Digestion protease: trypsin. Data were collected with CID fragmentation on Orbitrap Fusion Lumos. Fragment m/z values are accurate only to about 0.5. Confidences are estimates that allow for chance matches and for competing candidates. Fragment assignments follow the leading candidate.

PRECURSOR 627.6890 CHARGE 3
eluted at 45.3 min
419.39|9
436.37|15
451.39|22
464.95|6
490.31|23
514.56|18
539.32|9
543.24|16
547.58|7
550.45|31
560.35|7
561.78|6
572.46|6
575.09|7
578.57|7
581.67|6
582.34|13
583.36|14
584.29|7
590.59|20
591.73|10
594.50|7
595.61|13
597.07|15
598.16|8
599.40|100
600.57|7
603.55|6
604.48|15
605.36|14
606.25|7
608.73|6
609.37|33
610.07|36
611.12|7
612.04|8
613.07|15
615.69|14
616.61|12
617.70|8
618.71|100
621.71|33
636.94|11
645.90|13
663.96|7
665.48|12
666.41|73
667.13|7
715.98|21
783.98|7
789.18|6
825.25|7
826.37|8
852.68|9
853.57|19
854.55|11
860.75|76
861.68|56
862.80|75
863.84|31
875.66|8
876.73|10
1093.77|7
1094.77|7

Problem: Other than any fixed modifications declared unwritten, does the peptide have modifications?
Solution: Yes, specifically a TMTpro tag on the N-terminus and a TMTpro tag on K11.

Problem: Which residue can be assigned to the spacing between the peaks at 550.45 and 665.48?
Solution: With a residue mass of 115.03, aspartate (D) matches the gap of 115.03.

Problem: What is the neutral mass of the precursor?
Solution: The m/z less the proton mass (1.00728), all multiplied by 3, is 1880.045 Da.

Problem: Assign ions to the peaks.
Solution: y1 +K[TMTpro] (451.39) | y2 +V (550.45) | y3 +D (665.48) | y5 +GM (853.57) | b7^2 (543.24) | b9^2 +MD (666.41) | b10^2 +V (715.98) | p-H2O^3 (621.71) | y5+i (854.55)

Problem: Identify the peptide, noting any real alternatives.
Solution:
* [TMTpro]-RHESTLGMDVK[TMTpro]	confident, 98%

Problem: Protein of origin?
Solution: Large ribosomal subunit protein eL29 (RpL29, Q24154), residues 28 to 38 (not unique: other genes encoding it, 1).

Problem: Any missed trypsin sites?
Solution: 1 missed, following R1.

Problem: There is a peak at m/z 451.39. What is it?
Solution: The annotation at m/z 451.39 is y1, which stands for the last residue (K), charge 1+.

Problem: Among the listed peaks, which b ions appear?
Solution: b7, b9 and b10.